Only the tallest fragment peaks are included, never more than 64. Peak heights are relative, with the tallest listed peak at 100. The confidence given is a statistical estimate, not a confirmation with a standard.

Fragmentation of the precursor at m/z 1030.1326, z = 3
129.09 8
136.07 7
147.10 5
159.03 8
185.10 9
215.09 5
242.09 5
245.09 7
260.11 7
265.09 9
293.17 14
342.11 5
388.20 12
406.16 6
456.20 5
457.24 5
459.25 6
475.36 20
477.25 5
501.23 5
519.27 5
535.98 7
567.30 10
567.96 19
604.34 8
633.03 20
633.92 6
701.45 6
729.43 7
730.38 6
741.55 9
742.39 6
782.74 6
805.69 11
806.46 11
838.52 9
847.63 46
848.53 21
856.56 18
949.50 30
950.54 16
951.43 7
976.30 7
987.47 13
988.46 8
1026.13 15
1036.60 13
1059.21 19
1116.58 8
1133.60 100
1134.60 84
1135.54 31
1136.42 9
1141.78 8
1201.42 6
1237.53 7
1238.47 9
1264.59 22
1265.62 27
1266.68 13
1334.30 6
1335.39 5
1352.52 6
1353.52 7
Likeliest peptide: EYLAECRDQEDEETIMPSPTFSELQK, very strong
Error: +2.3 ppm; Share of listed intensity explained: 59%; Backbone bonds with an ion: 15 of 25; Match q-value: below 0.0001; From protein: Paternally-expressed gene 3 protein (Peg3, Q3URU2); Organism: Mus musculus; Observed mass: 3087.376 Da; Stretches of unproven order: E5-E10, P19-F21, S22-Q25
Peak labels:
129.09 → y1-H2O
136.07 → Imm-Y
147.10 → y1
265.09 → a2
293.17 → b2
388.20 → y3 or b3-H2O
406.16 → b3
459.25 → b4-H2O
475.36 → y8^2
477.25 → b4
567.30 → y10^2
604.34 → y5
633.03 → y11^2
741.55 → b12^2
805.69 → b13^2
847.63 → b14-H2O^2
856.56 → b14^2
949.50 → y8
950.54 → y8 iso1
987.47 → y25^3
1036.60 → y9
1116.58 → y10-NH3
1133.60 → y10
1134.60 → y10 iso1
1237.53 → b10
1264.59 → y11
1352.52 → b11

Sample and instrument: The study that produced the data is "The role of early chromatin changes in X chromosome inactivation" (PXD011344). The sample was prepared from Mus musculus. Sample conditions: strain: TX1072 female embryonic stem cell line or derived clone; material: embryonic stem cell nuclear extract; extract: anti-FLAG immunoprecipitation, on-bead digest. The protease used was trypsin. Setup: Orbitrap Fusion, HCD. Fragments were measured at unit resolution, so match them within 0.5 m/z.